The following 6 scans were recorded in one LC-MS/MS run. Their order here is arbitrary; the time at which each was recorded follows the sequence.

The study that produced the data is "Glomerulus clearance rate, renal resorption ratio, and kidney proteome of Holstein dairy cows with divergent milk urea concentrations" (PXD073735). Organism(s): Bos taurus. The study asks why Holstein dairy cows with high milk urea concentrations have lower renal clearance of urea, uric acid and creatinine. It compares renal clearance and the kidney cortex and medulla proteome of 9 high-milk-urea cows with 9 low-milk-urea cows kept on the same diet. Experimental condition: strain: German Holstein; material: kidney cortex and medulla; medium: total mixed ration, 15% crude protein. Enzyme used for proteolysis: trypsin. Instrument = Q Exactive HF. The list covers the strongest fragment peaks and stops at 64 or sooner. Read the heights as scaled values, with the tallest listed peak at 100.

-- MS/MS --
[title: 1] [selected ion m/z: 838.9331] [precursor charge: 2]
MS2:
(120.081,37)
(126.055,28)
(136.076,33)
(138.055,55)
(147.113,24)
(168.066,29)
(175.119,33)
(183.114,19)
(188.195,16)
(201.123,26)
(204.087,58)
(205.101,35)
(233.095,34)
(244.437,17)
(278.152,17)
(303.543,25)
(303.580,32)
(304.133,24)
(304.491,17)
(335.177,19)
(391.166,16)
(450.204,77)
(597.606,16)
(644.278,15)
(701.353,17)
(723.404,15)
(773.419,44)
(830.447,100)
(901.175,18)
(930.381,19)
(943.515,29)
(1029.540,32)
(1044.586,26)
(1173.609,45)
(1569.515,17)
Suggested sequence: TMASLETIGPLIN(+0.98)GMK
Estimated confidence: 0.99
Assignments: 147.113 -> y1, 183.114 -> internal SL-H2O, 201.123 -> internal SL, 205.101 -> a2, 233.095 -> b2, 278.152 -> y2, 304.133 -> b3, 335.177 -> y3, 391.166 -> b4, 450.204 -> y4, 773.419 -> y7, 830.447 -> y8, 943.515 -> y9, 1044.586 -> y10, 1173.609 -> y11
Eluted at 75.7 min

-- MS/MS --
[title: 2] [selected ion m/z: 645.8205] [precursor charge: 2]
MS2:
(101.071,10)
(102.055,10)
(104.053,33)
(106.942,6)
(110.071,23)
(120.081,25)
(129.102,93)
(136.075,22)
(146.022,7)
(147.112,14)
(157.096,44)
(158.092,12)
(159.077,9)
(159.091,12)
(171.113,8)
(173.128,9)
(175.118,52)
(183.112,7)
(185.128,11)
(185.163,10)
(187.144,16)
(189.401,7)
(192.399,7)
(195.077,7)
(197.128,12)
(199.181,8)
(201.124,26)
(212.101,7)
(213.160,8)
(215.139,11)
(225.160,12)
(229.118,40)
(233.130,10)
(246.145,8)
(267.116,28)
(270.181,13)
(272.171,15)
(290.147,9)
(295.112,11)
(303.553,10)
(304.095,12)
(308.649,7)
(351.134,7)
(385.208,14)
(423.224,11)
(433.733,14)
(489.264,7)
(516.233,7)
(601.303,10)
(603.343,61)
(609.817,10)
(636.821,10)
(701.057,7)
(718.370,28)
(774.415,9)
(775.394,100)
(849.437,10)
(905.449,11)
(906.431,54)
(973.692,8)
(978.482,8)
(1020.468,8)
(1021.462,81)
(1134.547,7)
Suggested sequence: GVIDMGN(+0.98)SLIDR
Estimated confidence: 0.99
Assignments: 104.053 -> Imm-M, 129.102 -> a2, 157.096 -> b2, 158.092 -> y1-NH3, 173.128 -> internal SL-CO, 175.118 -> y1, 183.112 -> internal SL-H2O, 185.163 -> internal VI-CO, 201.124 -> internal SL, 213.160 -> internal VI, 229.118 -> internal ID, 270.181 -> b3, 290.147 -> y2, 304.095 -> internal DMG, 385.208 -> b4, 603.343 -> y5, 636.821 -> parent-H2O++, 718.370 -> y6, 775.394 -> y7, 906.431 -> y8, 1021.462 -> y9, 1134.547 -> y10
Eluted at 65.2 min

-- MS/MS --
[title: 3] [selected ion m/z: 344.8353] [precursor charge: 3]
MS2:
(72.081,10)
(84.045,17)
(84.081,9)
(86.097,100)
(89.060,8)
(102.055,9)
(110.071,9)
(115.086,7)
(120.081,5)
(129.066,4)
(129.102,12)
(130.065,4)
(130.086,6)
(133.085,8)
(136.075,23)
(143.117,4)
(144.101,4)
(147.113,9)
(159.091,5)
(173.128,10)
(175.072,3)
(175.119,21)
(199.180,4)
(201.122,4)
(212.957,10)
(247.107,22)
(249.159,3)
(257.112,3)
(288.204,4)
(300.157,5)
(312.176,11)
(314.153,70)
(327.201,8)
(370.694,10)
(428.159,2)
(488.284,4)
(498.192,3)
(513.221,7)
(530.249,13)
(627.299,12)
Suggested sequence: EYLPW(+31.99)HR
Estimated confidence: 0.90
Assignments: 84.045 -> Imm-E-H2O, 86.097 -> Imm-L/I, 102.055 -> a1, 110.071 -> Imm-H, 136.075 -> Imm-Y, 159.091 -> Imm-W, 175.119 -> y1, 257.112 -> y3-NH3++, 312.176 -> y2, 314.153 -> y4++, 370.694 -> y5++, 513.221 -> y3-NH3, 530.249 -> y3, 627.299 -> y4
Eluted at 37.5 min

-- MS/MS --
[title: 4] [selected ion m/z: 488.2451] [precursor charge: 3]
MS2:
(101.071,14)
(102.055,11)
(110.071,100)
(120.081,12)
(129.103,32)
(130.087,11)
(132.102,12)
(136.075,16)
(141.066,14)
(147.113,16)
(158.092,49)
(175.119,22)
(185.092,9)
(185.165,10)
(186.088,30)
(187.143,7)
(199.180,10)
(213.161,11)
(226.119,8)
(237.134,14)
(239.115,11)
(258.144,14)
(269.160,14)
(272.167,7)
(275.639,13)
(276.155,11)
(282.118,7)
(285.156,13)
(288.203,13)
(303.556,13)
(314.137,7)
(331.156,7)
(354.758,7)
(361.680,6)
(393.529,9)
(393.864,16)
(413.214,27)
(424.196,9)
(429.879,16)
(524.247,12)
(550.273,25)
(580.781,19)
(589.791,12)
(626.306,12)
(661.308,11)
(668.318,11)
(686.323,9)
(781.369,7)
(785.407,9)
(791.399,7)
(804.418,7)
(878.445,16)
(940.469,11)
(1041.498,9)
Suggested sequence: NAVHTYVQHGSHL
Estimated confidence: 0.99
Assignments: 101.071 -> Imm-Q, 110.071 -> Imm-H, 132.102 -> y1, 136.075 -> Imm-Y, 158.092 -> a2, 186.088 -> b2, 237.134 -> internal VH, 239.115 -> internal HT, 269.160 -> y2, 275.639 -> y5++, 282.118 -> internal HGS, 285.156 -> b3, 331.156 -> y6-NH3++, 393.529 -> y10+++, 413.214 -> y4, 550.273 -> y5, 580.781 -> y10-H2O++, 589.791 -> y10++, 661.308 -> y6-NH3, 668.318 -> b6-H2O, 686.323 -> b6, 785.407 -> b7, 940.469 -> y8, 1041.498 -> y9
Eluted at 26.2 min

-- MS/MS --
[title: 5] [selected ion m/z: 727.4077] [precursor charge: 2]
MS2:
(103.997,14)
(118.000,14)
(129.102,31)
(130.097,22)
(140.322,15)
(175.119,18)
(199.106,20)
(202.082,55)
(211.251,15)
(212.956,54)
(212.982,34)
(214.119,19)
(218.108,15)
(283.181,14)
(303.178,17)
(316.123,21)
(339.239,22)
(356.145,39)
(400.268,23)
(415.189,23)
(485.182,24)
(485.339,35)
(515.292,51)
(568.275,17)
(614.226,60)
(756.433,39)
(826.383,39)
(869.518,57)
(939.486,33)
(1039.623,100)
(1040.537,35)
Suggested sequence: NSNVGLIQLN(+0.98)RPK
Estimated confidence: 0.95
Assignments: 129.102 -> y1-H2O, 202.082 -> b2, 316.123 -> b3, 400.268 -> y3, 415.189 -> b4, 515.292 -> y4, 568.275 -> b6-NH3, 756.433 -> y6, 869.518 -> y7, 1039.623 -> y9
Eluted at 43.5 min

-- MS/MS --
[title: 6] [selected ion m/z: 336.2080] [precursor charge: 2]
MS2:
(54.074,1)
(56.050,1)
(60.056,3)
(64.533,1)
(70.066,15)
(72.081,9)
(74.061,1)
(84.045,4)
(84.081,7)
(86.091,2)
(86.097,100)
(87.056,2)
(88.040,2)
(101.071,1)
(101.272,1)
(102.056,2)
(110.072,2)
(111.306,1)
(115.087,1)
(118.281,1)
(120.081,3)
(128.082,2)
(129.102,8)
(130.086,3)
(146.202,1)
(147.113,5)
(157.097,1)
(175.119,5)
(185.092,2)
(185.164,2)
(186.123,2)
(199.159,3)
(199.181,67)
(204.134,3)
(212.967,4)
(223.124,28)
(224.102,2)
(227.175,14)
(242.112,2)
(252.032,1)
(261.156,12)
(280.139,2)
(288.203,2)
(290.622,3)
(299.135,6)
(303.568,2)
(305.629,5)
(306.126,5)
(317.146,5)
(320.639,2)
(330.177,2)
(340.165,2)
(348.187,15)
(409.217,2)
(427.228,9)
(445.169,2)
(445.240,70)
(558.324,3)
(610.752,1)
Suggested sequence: ILPSGGK
Estimated confidence: 0.99
Assignments: 70.066 -> Imm-P, 84.081 -> Imm-K-NH3, 86.097 -> Imm-L/I, 129.102 -> y1-H2O, 130.086 -> y1-NH3, 147.113 -> y1, 157.097 -> internal PS-CO, 185.092 -> internal PS, 186.123 -> y2-H2O, 199.181 -> a2, 204.134 -> y2, 223.124 -> y5++, 224.102 -> internal PSG-H2O, 227.175 -> b2, 242.112 -> internal PSG, 261.156 -> y3, 299.135 -> internal PSGG, 330.177 -> y4-H2O, 348.187 -> y4, 427.228 -> y5-H2O, 445.240 -> y5, 558.324 -> y6
Eluted at 14.5 min